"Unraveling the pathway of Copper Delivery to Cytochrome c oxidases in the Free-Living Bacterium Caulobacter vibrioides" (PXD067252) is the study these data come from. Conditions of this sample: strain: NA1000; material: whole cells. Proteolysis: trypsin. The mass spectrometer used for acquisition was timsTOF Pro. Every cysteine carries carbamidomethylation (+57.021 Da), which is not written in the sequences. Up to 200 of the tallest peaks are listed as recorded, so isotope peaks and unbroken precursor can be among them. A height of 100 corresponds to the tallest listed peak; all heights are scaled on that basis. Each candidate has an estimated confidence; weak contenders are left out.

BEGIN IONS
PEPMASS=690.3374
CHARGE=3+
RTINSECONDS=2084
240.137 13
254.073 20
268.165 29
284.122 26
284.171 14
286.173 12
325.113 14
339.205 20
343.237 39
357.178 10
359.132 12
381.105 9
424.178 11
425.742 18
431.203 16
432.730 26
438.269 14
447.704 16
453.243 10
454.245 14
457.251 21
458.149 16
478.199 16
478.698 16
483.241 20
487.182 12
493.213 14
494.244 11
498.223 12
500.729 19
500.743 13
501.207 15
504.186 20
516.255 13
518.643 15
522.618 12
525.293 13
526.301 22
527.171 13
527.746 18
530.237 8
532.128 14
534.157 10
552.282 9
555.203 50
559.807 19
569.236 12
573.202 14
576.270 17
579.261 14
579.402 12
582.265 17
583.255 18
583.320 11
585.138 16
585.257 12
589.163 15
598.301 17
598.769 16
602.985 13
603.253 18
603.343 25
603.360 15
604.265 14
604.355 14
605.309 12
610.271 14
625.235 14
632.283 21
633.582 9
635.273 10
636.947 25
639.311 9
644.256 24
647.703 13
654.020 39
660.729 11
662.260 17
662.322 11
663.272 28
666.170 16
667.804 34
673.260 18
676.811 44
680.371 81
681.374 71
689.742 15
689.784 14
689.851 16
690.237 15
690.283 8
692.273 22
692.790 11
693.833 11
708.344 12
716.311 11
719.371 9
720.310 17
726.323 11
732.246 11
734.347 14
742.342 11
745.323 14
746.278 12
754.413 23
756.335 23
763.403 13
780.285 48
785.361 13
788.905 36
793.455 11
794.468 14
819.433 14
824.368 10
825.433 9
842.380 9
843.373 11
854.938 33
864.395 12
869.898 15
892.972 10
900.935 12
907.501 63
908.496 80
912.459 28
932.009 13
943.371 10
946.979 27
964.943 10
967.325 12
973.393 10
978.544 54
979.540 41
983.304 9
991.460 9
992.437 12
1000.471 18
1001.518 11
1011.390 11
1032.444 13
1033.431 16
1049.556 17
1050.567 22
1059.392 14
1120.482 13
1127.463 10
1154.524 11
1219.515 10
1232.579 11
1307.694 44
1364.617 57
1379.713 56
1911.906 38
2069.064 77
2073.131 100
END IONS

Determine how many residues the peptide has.
21 residues in total.

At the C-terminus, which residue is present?
Lysine, K.

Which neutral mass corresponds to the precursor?
Subtract 1.00728 from the m/z and multiply the result by 3: 2067.990 Da.

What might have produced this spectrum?
ASSDDSVVVCAAGGLPGELHK [99%]

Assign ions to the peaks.
268.165 [internal GLP] | 284.122 [internal PGE] | 284.171 [y2] | 425.742 [y8++] | 454.245 [y9++] | 458.149 [b5-H2O] | 525.293 [y11++] | 526.301 [y4] | 583.320 [y5] | 605.309 [y12++] | 644.256 [b7-H2O] | 662.260 [b7] | 680.371 [y6] | 681.374 [y6 isotope] | 788.905 [y16-NH3++] | 793.455 [y7] | 842.380 [b9-H2O] | 854.938 [y17++] | 907.501 [y9] | 912.459 [y18++] | 946.979 [y19-H2O++] | 978.544 [y10] | 979.540 [y10 isotope] | 1049.556 [y11] | 1219.515 [b13]

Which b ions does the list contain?
b7 and b13.

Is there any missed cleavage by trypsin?
Missed sites: 0.

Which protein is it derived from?
Myo-inositol catabolism protein IolD (iolD, A0A0H3C735), residues 405 to 425.

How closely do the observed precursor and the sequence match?
With a calculated m/z of 690.3371, the error comes to +0.4 ppm.